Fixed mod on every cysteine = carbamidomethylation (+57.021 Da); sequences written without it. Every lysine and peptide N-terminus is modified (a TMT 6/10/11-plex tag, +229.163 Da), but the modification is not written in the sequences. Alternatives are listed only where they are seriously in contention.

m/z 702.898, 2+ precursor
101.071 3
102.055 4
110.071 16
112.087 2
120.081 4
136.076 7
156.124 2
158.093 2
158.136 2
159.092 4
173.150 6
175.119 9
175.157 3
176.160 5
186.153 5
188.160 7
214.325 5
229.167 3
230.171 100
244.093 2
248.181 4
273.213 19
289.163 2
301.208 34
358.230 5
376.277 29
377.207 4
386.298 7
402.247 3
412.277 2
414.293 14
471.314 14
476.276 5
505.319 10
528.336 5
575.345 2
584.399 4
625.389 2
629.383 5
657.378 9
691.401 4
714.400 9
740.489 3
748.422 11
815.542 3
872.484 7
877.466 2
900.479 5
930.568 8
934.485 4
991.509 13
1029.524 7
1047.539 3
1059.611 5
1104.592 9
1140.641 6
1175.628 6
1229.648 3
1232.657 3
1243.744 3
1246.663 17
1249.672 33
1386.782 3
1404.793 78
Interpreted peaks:
y1 +K 376.277
y2 +E 505.319
y3 +W 691.401
y4 +G 748.422
y5 +E 877.466
y6 +G 934.485
y7 +G 991.509
y8 +L 1104.592
b1 +A 301.208
b2 +L 414.293
b3 +G 471.314
b4 +G 528.336
b5 +E 657.378
b6 +G 714.400
b7 +W 900.479
b8 +E 1029.524
a1 273.213
a2 386.298
a5 629.383
a7 872.484
p 1404.793
internal GGE 244.093
imm(E) 102.055
imm(W) 159.092
intact tag 230.171
Candidate: ALGGEGWEK (confidence 99%)
Calculated monoisotopic mass: 1403.7815 Da; Matched intensity: 66%; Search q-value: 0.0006; Species: Homo sapiens; Observed mass: 1403.781 Da

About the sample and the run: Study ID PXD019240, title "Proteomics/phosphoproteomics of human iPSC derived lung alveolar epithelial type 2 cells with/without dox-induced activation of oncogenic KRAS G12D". The sample analysed here came from Homo sapiens. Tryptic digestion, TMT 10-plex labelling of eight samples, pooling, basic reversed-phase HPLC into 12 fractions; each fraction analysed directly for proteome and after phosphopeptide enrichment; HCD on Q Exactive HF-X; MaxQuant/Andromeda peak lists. Proteolysis: trypsin. The instrument was Q Exactive HF-X. Peaks come from MaxQuant's processed lists, in which most multiply charged fragments are given as 1+.